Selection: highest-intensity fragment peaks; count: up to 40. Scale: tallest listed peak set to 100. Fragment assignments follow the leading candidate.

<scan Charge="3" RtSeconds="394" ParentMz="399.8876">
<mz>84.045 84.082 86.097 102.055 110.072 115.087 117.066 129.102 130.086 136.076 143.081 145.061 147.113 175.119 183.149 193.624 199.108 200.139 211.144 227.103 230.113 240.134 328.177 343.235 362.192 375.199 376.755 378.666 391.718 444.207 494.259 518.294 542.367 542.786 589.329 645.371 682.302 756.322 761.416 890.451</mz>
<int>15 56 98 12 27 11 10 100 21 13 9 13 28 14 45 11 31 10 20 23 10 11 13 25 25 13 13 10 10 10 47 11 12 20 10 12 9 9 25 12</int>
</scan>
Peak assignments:
84.045 Imm-E-H2O
84.082 Imm-K-NH3
86.097 Imm-L/I
102.055 Imm-E
129.102 y1-H2O
130.086 y1-NH3
147.113 y1
183.149 a2
193.624 y3-NH3^2+
211.144 b2
362.192 y10^3+
494.259 y9^2+
518.294 y4
542.786 y10^2+
589.329 y5
761.416 y7
890.451 y8
Likeliest peptide: LPPEATADQKK (0.99)
Modified residues: none; Molecular formula: C52H88N14O18; Intensity explained: 64%; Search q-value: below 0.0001; Species: Myxococcus xanthus; Observed mass: 1196.641 Da

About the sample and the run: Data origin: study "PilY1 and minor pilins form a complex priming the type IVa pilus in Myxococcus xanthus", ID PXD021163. The sample comes from Myxococcus xanthus DK 1622. Recorded for this sample: strain: DK1622 derivative. For digestion, trypsin was used. Measured on Q Exactive.